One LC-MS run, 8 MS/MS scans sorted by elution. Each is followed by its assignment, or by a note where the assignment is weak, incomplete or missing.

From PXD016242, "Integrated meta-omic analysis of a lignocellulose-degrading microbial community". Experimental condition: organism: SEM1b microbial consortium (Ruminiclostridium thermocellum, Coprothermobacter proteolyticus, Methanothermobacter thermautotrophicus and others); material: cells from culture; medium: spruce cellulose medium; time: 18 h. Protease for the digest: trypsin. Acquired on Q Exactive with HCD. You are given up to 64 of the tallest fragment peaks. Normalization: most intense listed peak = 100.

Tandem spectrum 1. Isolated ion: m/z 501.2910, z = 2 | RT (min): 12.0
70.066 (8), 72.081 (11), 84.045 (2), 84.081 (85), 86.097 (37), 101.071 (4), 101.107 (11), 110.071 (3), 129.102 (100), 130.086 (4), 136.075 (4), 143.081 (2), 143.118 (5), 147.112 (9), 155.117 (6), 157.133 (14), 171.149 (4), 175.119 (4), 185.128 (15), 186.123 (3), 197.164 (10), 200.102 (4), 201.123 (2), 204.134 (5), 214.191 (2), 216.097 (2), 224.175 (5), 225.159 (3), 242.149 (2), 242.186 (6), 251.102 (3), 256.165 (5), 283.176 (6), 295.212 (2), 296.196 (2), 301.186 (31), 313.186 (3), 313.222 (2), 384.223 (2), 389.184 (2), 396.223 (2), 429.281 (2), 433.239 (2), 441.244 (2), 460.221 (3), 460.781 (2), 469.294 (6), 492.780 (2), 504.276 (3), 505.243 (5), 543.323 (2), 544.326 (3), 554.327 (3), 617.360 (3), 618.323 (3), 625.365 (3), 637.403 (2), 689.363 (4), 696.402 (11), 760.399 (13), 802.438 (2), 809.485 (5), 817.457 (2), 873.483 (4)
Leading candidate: LAAQIASQAK selected as M+1, fair, 80%
Matched peaks:
- immonium Q-NH3, 84.05
- immonium K-NH3, 84.08
- immonium L/I, 86.10
- immonium Q, 101.07
- immonium K, 101.11
- y1-H2O, 129.10
- y1-NH3, 130.09
- y1, 147.11
- a2, 157.13
- b2, 185.13
- y2-NH3, 201.12
- b3, 256.17
- b4, 384.22
- y4, 433.24
- y5, 504.28
- y6, 617.36

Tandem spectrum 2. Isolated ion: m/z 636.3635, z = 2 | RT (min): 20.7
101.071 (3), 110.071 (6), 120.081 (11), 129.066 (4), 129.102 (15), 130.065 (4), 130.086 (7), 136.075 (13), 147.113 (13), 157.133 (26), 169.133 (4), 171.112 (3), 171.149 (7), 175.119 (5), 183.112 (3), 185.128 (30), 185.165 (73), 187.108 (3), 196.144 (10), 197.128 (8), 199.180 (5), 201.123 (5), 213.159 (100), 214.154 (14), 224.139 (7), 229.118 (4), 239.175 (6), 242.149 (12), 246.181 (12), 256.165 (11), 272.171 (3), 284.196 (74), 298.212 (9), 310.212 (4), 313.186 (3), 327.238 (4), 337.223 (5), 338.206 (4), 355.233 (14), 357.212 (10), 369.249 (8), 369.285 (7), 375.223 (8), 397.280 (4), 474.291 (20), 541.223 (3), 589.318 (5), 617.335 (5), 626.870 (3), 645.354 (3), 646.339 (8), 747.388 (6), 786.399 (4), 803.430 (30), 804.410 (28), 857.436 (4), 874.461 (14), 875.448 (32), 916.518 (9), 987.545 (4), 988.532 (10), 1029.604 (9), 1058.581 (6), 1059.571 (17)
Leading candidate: VLALAGTGN[Deamidated]VEVK, firm, 99%
Intensity explained: 71%
Protein: Elongation factor Tu (tuf, L7VVM9)
Matched peaks:
- internal AG-CO, 101.07
- internal AG, 129.07
- y1-H2O, 129.10
- y1-NH3, 130.09
- y1, 147.11
- internal LA-CO, 157.13
- internal LA, 185.13
- a2, 185.17
- internal VE-CO, 201.12
- b2, 213.16
- internal VE, 229.12
- internal LAG, 242.15
- y2, 246.18
- internal ALA, 256.17
- b3, 284.20
- internal LAL, 298.21
- internal ALAG, 313.19
- y3-H2O, 357.21
- internal LALA, 369.25
- a4, 369.29
- y3, 375.22
- b4, 397.28
- y4, 474.29
- y5, 589.32
- y6, 646.34
- y7, 747.39
- y8-H2O, 786.40
- y8, 804.41
- y9-H2O, 857.44
- y9, 875.45
- y10, 988.53
- y11, 1059.57

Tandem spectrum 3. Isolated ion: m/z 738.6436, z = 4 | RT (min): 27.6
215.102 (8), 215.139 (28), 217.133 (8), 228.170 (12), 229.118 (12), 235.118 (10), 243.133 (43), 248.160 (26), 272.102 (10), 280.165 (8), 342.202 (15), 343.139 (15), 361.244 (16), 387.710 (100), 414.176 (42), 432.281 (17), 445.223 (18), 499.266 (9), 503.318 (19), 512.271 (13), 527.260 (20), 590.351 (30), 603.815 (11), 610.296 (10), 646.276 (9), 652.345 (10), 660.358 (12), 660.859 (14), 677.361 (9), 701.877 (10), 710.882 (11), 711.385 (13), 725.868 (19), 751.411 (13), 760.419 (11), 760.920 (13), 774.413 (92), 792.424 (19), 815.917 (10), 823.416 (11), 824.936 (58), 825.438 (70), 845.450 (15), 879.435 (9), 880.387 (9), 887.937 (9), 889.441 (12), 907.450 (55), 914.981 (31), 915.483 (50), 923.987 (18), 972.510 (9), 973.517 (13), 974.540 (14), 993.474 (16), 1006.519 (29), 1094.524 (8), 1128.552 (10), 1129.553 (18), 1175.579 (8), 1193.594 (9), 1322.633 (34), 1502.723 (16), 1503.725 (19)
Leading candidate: VVKPFTDANPHITVEPTVVDW[Oxidation]SAALTK, good, 90%
Intensity explained: 68%
Protein: Extracellular solute-binding protein family 1 (Cthe_1020, A3DE73)
Matched peaks:
- internal VD, 215.10
- internal IT, 215.14
- internal VK, 228.17
- internal VE, 229.12
- internal PH, 235.12
- y2, 248.16
- y3, 361.24
- y7-H2O^2, 387.71
- y4, 432.28
- y8-H2O^2, 445.22
- y5, 503.32
- internal PTVVD, 512.27
- y6, 590.35
- b11^2, 603.82
- y12^2, 652.35
- b12^2, 660.36
- b12^2 13C, 660.86
- internal PHITVE, 677.36
- b13-H2O^2, 701.88
- b13^2, 710.88
- b13^2 13C, 711.39
- b14-H2O^2, 751.41
- b14^2, 760.42
- b14^2 13C, 760.92
- y7-H2O, 774.41
- y7, 792.42
- b15^2, 824.94
- b15^2 13C, 825.44
- y8-H2O, 889.44
- y8, 907.45
- b17-H2O^2, 914.98
- b17-H2O^2 13C, 915.48
- b17^2, 923.99
- b9, 972.51
- b18^2, 973.52
- y9, 1006.52

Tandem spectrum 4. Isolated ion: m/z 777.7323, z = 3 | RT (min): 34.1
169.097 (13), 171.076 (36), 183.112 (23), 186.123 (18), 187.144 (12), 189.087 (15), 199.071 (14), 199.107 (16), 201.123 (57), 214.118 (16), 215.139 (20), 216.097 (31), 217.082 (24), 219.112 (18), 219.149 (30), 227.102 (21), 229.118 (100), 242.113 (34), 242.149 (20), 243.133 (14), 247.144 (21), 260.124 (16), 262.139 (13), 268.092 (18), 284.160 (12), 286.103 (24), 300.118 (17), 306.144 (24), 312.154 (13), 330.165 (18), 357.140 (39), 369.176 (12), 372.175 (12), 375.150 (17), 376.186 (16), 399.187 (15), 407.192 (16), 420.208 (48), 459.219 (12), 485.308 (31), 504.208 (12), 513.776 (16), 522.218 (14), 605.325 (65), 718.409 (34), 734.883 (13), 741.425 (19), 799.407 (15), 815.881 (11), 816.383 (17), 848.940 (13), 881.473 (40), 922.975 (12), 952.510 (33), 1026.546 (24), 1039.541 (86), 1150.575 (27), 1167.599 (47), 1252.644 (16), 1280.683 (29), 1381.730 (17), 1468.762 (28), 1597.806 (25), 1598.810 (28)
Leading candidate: IDTSAFVESTLQSAYIK[Carbamidomethyl]GTDK, fair, 70%
Matched peaks:
- internal TS-H2O, 171.08
- internal TL-CO, 187.14
- internal TS, 189.09
- internal DT-H2O, 199.07
- a2, 201.12
- internal TL, 215.14
- internal QS, 216.10
- internal DT, 217.08
- internal AF, 219.11
- internal FV-CO, 219.15
- b2, 229.12
- internal TSA-H2O, 242.11
- internal LQ, 242.15
- internal FV, 247.14
- internal TSA, 260.12
- y2, 262.14
- internal SAF, 306.14
- b3-H2O, 312.15
- b3, 330.17
- internal DTSA, 375.15
- internal FVE, 376.19
- b4-H2O, 399.19
- internal TSAF, 407.19
- y4, 420.21
- internal K[Carbamidomethyl]GTD, 459.22
- y5, 605.33
- y6, 718.41
- y13^2, 734.88
- y14^2, 799.41
- y15^2, 848.94
- y7, 881.47
- y8, 952.51
- y9, 1039.54
- y10-NH3, 1150.58
- y10, 1167.60
- y11, 1280.68
- y12, 1381.73
- y13, 1468.76
- y14, 1597.81
- y14 13C, 1598.81

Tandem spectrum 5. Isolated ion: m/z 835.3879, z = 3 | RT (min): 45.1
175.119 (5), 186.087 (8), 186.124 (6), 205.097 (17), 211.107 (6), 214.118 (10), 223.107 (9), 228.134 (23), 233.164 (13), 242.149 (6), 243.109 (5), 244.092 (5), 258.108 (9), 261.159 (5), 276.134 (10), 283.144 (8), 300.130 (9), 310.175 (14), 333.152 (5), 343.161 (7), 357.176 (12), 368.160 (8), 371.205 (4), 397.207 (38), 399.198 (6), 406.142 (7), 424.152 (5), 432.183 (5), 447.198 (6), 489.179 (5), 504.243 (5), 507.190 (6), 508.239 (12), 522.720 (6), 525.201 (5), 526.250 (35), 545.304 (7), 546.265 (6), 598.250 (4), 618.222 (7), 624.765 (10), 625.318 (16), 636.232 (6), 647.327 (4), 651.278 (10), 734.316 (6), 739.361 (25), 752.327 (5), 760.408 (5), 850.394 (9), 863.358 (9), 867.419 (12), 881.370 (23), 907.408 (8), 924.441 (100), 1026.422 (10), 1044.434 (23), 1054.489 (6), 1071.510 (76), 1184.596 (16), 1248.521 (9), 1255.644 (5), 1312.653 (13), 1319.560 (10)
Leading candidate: VQEFM[Oxidation]TEYFGALFGQNVESYK selected as M+1, firm, 99%
Intensity explained: 86%
Protein: Lipoprotein (Cthe_1098, A3DEF1)
Matched peaks:
- internal GQ, 186.09
- internal NV-CO, 186.12
- internal FG, 205.10
- b2-NH3, 211.11
- internal NV, 214.12
- b2, 228.13
- internal LF-CO, 233.16
- internal GAL, 242.15
- internal QN, 243.11
- internal QE, 258.11
- internal LF, 261.16
- internal FGA, 276.13
- internal GQN, 300.13
- y2, 310.18
- internal NVE, 343.16
- b3, 357.18
- internal YFG, 368.16
- y3, 397.21
- internal GQNV, 399.20
- internal EFM[Oxidation]-H2O, 406.14
- internal EFM[Oxidation], 424.15
- internal FGQN, 447.20
- b4, 504.24
- y4-H2O, 508.24
- internal EFM[Oxidation]T, 525.20
- y4, 526.25
- y5, 625.32
- b5, 651.28
- b6-H2O, 734.32
- y6, 739.36
- b6, 752.33
- y7-NH3, 850.39
- b7-H2O, 863.36
- y7, 867.42
- b7, 881.37
- y8-NH3, 907.41
- y8, 924.44
- b8-H2O, 1026.42
- b8, 1044.43
- y9-NH3, 1054.49
- y9, 1071.51
- y10, 1184.60
- b10, 1248.52
- y12, 1312.65
- b11, 1319.56

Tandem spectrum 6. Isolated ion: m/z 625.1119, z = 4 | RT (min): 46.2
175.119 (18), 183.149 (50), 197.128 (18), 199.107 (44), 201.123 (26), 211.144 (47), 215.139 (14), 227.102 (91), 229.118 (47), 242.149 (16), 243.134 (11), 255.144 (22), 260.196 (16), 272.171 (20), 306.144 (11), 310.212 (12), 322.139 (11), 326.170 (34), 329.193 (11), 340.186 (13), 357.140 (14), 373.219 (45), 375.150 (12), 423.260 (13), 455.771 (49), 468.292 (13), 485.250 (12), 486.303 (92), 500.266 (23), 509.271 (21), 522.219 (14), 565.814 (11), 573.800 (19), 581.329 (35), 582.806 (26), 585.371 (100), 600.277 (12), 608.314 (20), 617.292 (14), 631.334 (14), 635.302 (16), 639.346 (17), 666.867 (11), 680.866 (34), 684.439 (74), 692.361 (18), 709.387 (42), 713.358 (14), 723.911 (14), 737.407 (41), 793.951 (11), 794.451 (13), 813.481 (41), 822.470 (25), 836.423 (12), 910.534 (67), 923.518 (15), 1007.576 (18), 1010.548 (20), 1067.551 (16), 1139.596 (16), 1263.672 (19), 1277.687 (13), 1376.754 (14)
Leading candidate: LPPLETAAVHTFPVLPEVVLTPR selected as M+1, firm, 99%
Intensity explained: 65%
Protein: Arginine decarboxylase (COPRO5265_0657, B5Y8A8)
Matched peaks:
- y1, 175.12
- a2, 183.15
- internal PV, 197.13
- internal TP, 199.11
- internal EV-CO, 201.12
- b2, 211.14
- internal LT, 215.14
- internal PE, 227.10
- internal EV, 229.12
- internal AAV, 242.15
- internal LE, 243.13
- y2-NH3, 255.14
- y2, 272.17
- internal PVL, 310.21
- internal PEV, 326.17
- internal PLE, 340.19
- y3, 373.22
- y8^2, 455.77
- y4-H2O, 468.29
- internal VHTF, 485.25
- y4, 486.30
- b11^2, 565.81
- y5, 585.37
- b12^2, 639.35
- y6, 684.44
- b14^2, 737.41
- b15^2, 793.95
- y14-NH3^2, 794.45
- y7, 813.48
- y8, 910.53
- b12, 1277.69

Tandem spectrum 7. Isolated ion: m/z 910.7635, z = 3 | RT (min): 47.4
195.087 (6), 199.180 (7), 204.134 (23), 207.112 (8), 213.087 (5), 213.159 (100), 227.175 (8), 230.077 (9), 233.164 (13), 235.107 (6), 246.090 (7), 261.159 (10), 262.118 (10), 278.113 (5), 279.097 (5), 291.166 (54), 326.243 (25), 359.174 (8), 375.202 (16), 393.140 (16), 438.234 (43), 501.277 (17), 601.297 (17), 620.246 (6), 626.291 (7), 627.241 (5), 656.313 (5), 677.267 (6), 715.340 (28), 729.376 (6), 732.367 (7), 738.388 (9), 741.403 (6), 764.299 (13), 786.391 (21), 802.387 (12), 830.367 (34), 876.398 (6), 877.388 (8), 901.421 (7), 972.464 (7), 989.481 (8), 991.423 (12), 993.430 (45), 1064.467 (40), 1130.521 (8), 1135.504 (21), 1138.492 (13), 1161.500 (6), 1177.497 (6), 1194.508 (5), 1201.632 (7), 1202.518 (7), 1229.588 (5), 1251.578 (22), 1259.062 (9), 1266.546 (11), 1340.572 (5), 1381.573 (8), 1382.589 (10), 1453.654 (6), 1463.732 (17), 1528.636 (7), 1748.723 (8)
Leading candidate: VILFNLSGHGYFDMAAYDNYFSGK selected as M+1, firm, 99%
Intensity explained: 70%
Protein: Tryptophan synthase beta chain (trpB, A3DER4)
Matched peaks:
- internal GH, 195.09
- internal IL-CO, 199.18
- y2, 204.13
- internal AY-CO, 207.11
- b2, 213.16
- internal IL, 227.18
- internal DN, 230.08
- internal LF-CO, 233.16
- internal AY, 235.11
- internal LF, 261.16
- internal FN, 262.12
- internal NY, 278.11
- internal YD, 279.10
- y3, 291.17
- b3, 326.24
- internal LFN, 375.20
- internal YDN, 393.14
- y4, 438.23
- y5, 601.30
- y6, 715.34
- b13^2, 732.37
- y7, 830.37
- y8, 993.43
- y9, 1064.47
- y10, 1135.50
- b11, 1201.63
- y21^2, 1202.52
- y22^2, 1259.06
- y11, 1266.55
- y12, 1381.57
- b13, 1463.73
- y13, 1528.64
- y15, 1748.72

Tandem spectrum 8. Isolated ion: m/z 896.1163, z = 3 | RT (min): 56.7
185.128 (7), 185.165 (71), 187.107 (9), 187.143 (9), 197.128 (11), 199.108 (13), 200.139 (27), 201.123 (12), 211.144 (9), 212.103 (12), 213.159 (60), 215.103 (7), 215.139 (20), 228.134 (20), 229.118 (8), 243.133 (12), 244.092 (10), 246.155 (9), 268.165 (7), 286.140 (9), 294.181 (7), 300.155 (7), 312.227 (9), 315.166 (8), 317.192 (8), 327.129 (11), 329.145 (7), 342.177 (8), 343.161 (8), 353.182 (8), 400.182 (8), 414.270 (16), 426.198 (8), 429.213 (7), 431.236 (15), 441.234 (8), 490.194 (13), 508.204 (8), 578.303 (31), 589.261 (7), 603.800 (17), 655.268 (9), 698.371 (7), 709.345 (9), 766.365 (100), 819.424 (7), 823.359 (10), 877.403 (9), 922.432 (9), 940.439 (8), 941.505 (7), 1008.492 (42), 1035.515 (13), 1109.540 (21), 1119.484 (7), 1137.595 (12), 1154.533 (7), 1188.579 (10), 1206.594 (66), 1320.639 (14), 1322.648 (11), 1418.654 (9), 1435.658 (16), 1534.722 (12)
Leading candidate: VIVN[Deamidated]GATYFSVVDNPTLEGMFNAAR, fair, 80%; else VIVNGATYFSVVDNPTLEGMFNAAR selected as M+1, speculative, 5%
A deamidated peptide is hard to tell from a heavier isotope of the unmodified one.
Protein: TldD protein (tldD, B5Y9Y2)
Matched peaks for the first candidate:
- a2, 185.17
- internal SV, 187.11
- internal TL-CO, 187.14
- internal TL-H2O, 197.13
- internal PT, 199.11
- internal NP, 212.10
- b2, 213.16
- internal VN[Deamidated], 215.10
- internal TL, 215.14
- internal LE, 243.13
- internal N[Deamidated]GA, 244.09
- y2, 246.16
- internal LEG, 300.16
- b3, 312.23
- y3, 317.19
- internal DNP, 327.13
- internal VDN, 329.15
- internal VN[Deamidated]GA, 343.16
- internal VDNP, 426.20
- y4, 431.24
- internal PTLE, 441.23
- y5, 578.30
- y11^2, 603.80
- y6, 709.35
- y7, 766.37
- b8, 819.42
- y8-H2O, 877.40
- y9, 1008.49
- b10-H2O, 1035.52
- y10, 1109.54
- y11-H2O, 1188.58
- y11, 1206.59
- y12, 1320.64
- y13, 1435.66
- y14, 1534.72